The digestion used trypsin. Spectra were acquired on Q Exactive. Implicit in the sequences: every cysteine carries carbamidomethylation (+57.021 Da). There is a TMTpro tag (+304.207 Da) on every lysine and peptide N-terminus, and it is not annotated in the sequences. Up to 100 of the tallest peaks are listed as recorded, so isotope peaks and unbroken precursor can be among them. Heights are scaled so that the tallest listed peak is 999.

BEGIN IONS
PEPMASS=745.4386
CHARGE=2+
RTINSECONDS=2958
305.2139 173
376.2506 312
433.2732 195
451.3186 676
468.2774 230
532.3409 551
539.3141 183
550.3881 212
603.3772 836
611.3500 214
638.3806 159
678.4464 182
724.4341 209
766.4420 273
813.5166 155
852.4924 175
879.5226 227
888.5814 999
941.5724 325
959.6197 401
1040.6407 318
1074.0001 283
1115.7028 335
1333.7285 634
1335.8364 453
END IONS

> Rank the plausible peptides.
YAVQICK
Posterior probability: 0.99

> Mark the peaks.
451.32 = y1 | 611.35 = y2 | 724.43 = y3 | 852.49 = y4 | 468.28 = b1 | 539.31 = b2 | 638.38 = b3 | 766.44 = b4 | 879.52 = b5 | 305.21 = whole tag

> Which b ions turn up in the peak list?
b1, b2, b3, b4 and b5.

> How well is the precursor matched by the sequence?
The calculated value is m/z 745.4383, and the resulting error is +0.5 ppm.